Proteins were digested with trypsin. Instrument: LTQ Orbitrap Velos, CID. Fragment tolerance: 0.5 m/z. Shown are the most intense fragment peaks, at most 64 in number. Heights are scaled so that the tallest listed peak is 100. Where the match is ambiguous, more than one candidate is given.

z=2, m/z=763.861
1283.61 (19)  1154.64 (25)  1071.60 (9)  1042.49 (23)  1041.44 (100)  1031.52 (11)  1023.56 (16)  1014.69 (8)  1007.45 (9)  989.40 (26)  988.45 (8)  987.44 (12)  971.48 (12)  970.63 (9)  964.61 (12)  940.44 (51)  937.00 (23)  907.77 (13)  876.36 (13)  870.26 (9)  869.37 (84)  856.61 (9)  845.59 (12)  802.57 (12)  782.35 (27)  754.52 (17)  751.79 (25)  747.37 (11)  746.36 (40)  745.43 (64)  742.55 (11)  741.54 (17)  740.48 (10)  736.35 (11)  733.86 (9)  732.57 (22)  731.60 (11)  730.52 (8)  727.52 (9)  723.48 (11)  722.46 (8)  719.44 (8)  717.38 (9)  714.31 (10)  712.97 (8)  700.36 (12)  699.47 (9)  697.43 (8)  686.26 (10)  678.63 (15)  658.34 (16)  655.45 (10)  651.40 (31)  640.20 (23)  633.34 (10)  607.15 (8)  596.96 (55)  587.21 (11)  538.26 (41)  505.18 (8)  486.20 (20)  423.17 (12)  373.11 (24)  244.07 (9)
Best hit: DQEITASMIDTFR 0.99
Theoretical neutral mass: 1525.7083 Da | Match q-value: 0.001 | Order taken from the database: D1-Q2, T11-R13
Peak labels: 1041.44: y9, 869.37: y7, 745.43: b7, 940.44: y8, 538.26: y4, 651.40: y5, 782.35: y6, 989.40: b9, 1154.64: y10, 373.11: b3, 640.20: b6-H2O, 1042.49: y9 isotope, 486.20: b4, 1283.61: y11, 658.34: b6, 876.36: b8, 971.48: b9-H2O, 423.17: y3, 587.21: b5, 633.34: y5-H2O or y11-H2O 2+, 870.26: y7 isotope, 244.07: b2